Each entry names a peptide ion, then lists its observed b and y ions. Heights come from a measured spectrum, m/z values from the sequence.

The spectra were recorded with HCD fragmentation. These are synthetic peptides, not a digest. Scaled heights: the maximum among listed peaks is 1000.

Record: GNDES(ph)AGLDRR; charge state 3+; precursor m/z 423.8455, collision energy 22
166.114 [70] (y_2²⁺)
172.072 [280] (b_2)
175.119 [20] (y_1)
280.169 [10] (y_4²⁺)
287.099 [70] (b_3)
308.680 [160] (y_5²⁺)
331.220 [90] (y_2)
344.198 [180] (y_6²⁺)
427.698 [460] (y_7²⁺)
492.219 [140] (y_8²⁺)
549.732 [1000] (y_9²⁺)

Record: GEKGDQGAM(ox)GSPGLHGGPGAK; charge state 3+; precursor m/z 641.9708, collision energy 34
147.113 [160] (y_1)
187.071 [60] (b_2)
218.150 [50] (y_2)
275.171 [30] (y_3)
312.167 [250] (y_7²⁺)
315.166 [20] (b_3)
336.651 [10] (b_7²⁺)
368.709 [50] (y_8²⁺)
372.188 [50] (b_4)
372.224 [120] (y_4)
397.219 [30] (y_9²⁺)
429.246 [140] (y_5)
445.687 [40] (b_9²⁺)
445.746 [640] (y_10²⁺)
486.267 [500] (y_6)
489.262 [50] (y_11²⁺)
517.714 [10] (b_11²⁺)
517.773 [30] (y_12²⁺)
591.290 [60] (y_13²⁺)
615.273 [90] (b_6)
623.326 [450] (y_7)
626.809 [40] (y_14²⁺)
655.320 [60] (y_15²⁺)
672.295 [80] (b_7)
719.349 [30] (y_16²⁺)
736.410 [80] (y_8)
743.332 [170] (b_8)
776.862 [30] (y_17²⁺)
793.432 [200] (y_9)
805.373 [90] (y_18²⁺)
853.881 [20] (b_19²⁺)
869.420 [30] (y_19²⁺)
889.400 [10] (b_20²⁺)
890.484 [1000] (y_10)
947.389 [30] (b_10)
977.516 [70] (y_11)
1034.538 [160] (y_12)
1181.573 [30] (y_13)
1301.579 [20] (b_14)

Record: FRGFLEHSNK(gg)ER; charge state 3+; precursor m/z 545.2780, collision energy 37
175.119 [200] (y_1)
304.177 [50] (b_2)
361.198 [30] (b_3)
442.720 [140] (y_6²⁺)
444.230 [160] (b_7²⁺)
487.746 [50] (b_8²⁺)
508.267 [210] (b_4)
544.767 [40] (b_9²⁺)
546.299 [130] (y_3)
621.351 [360] (b_5)
637.318 [120] (y_9²⁺)
660.342 [360] (y_4)
665.829 [120] (y_10²⁺)
730.357 [130] (b_11²⁺)
747.374 [1000] (y_5)
750.393 [930] (b_6)
884.433 [130] (y_6)
887.452 [70] (b_7)
1013.476 [30] (y_7)

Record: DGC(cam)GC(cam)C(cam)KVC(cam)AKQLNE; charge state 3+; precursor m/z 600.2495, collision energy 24
148.060 [364] (y_1)
173.056 [91] (b_2)
262.103 [159] (y_2)
333.086 [295] (b_3)
390.108 [45] (b_4)
419.636 [91] (b_7²⁺)
431.708 [45] (y_7²⁺)
469.170 [68] (b_8²⁺)
545.290 [68] (y_9²⁺)
549.185 [68] (b_9²⁺)
550.138 [23] (b_5)
625.305 [136] (y_10²⁺)
631.341 [68] (y_5)
702.378 [114] (y_6)
705.320 [182] (y_11²⁺)
710.169 [23] (b_6)
712.781 [91] (b_12²⁺)
733.831 [1000] (y_12²⁺)
769.323 [227] (b_13²⁺)
813.846 [159] (y_13²⁺)
826.344 [227] (b_14²⁺)
838.264 [68] (b_7)
862.409 [159] (y_7)
937.332 [45] (b_8)
961.477 [23] (y_8)

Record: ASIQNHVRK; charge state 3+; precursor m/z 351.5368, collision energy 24
147.113 [40] (y_1)
159.076 [90] (b_2)
303.214 [40] (y_2)
327.196 [20] (y_5²⁺)
391.225 [230] (y_6²⁺)
402.282 [40] (y_3)
447.767 [620] (y_7²⁺)
491.283 [1000] (y_8²⁺)
539.341 [50] (y_4)
653.384 [140] (y_5)
781.443 [80] (y_6)

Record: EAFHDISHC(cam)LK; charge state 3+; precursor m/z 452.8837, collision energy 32
147.113 [433] (y_1)
201.087 [144] (b_2)
260.197 [222] (y_2)
279.147 [444] (y_4²⁺)
322.663 [300] (y_5²⁺)
379.205 [122] (y_6²⁺)
420.228 [855] (y_3)
436.718 [233] (y_7²⁺)
505.248 [1000] (y_8²⁺)
549.227 [44] (b_9²⁺)
557.286 [589] (y_4)
578.782 [178] (y_9²⁺)
600.241 [167] (b_5)
605.769 [133] (b_10²⁺)
614.301 [67] (y_10²⁺)
644.318 [745] (y_5)
713.325 [33] (b_6)
757.403 [211] (y_6)
800.357 [22] (b_7)
872.429 [489] (y_7)
1009.488 [33] (y_8)

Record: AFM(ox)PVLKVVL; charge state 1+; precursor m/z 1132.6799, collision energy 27
219.113 [30] (b_2)
366.148 [350] (b_3)
458.334 [200] (y_4)
463.201 [30] (b_4)
562.269 [350] (b_5)
571.418 [190] (y_5)
675.353 [480] (b_6)
767.539 [230] (y_7)
803.448 [130] (b_7)
902.517 [1000] (b_8)
914.574 [30] (y_8)
1001.585 [670] (b_9)

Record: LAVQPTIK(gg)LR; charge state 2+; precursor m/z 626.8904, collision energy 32
175.119 [30] (y_1)
185.128 [200] (b_2)
284.197 [90] (b_3)
288.203 [20] (y_2)
412.255 [30] (b_4)
421.266 [110] (y_6²⁺)
530.341 [60] (y_3)
643.425 [30] (y_4)
744.473 [60] (y_5)
841.525 [1000] (y_6)
969.584 [160] (y_7)
1068.652 [40] (y_8)
1139.690 [10] (y_9)

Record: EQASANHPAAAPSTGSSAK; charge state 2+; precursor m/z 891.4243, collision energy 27
147.113 [30] (y_1)
218.150 [60] (y_2)
258.108 [30] (b_2)
305.182 [40] (y_3)
329.146 [20] (b_3)
392.214 [30] (y_4)
416.178 [20] (b_4)
449.235 [60] (y_5)
487.215 [20] (b_5)
550.283 [40] (y_6)
591.299 [60] (y_13²⁺)
601.258 [50] (b_6)
637.315 [20] (y_7)
648.321 [60] (y_14²⁺)
683.839 [40] (y_15²⁺)
695.821 [10] (b_15²⁺)
727.355 [150] (y_16²⁺)
734.368 [430] (y_8)
738.317 [530] (b_7)
762.874 [200] (y_17²⁺)
782.853 [10] (b_17²⁺)
805.405 [180] (y_9)
818.372 [90] (b_18²⁺)
826.903 [90] (y_18²⁺)
876.442 [100] (y_10)
906.406 [60] (b_9)
947.479 [60] (y_11)
977.444 [130] (b_10)
1044.532 [1000] (y_12)
1048.481 [290] (b_11)
1181.591 [130] (y_13)
1232.565 [20] (b_13)
1295.634 [60] (y_14)
1333.613 [20] (b_14)
1366.671 [40] (y_15)
1390.635 [20] (b_15)
1453.703 [30] (y_16)
1477.667 [20] (b_16)
1524.740 [20] (y_17)
1564.699 [10] (b_17)
1635.736 [30] (b_18)

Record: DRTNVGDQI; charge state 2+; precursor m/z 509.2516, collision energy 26
132.102 [370] (y_1)
260.160 [140] (y_2)
272.135 [70] (b_2)
293.651 [60] (b_5²⁺)
322.162 [70] (b_6²⁺)
373.183 [40] (b_3)
375.187 [30] (y_3)
379.675 [290] (b_7²⁺)
432.209 [60] (y_4)
443.704 [120] (b_8²⁺)
487.226 [300] (b_4)
586.294 [850] (b_5)
643.316 [620] (b_6)
758.343 [1000] (b_7)
886.401 [890] (b_8)